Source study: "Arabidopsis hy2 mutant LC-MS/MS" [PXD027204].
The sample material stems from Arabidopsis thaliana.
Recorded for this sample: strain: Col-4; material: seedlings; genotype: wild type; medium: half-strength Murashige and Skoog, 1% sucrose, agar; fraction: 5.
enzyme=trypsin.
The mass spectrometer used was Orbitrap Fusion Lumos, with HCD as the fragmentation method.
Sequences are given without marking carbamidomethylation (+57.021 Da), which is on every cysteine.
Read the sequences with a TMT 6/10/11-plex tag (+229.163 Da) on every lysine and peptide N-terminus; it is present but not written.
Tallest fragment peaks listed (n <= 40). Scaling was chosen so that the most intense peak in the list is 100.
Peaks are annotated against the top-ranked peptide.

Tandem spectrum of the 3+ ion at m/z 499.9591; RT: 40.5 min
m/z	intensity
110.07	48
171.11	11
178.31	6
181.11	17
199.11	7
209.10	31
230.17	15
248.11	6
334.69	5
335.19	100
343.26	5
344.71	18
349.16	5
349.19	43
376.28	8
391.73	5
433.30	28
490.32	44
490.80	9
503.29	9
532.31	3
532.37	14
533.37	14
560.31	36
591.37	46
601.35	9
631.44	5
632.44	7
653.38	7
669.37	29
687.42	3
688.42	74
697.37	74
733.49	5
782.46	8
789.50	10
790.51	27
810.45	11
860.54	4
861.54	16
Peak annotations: y1+ +K = 376.28, y2+ +G = 433.30, y3+ +G = 490.32, y4+ +T = 591.37, y5+ +P = 688.42, y5++ = 344.71, b1+ +L = 343.26, b2+ +C = 503.29, b3+ +G = 560.31, b4+ +H = 697.37, b4++ = 349.19, b5+ +I = 810.45, a3+ = 532.31, a4+ = 669.37, a5+ = 782.46, internal PT-CO = 171.11, internal PT = 199.11, imm(H) = 110.07, cleaved tag = 230.17
Putative peptide: LCGHIPTGGK
Est. probability: 99%
Other candidates: none close
Modified residues: only the fixed ones | Formula: C60[13C]8H114N16[15N]2O17S | Calculated mass: 1496.8539 Da | Error: +1.0 ppm | Explained intensity: 63% | Bonds covered: 9 of 9 | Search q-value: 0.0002 | Neutral mass: 1496.855 Da | Residues the ladder does not order: none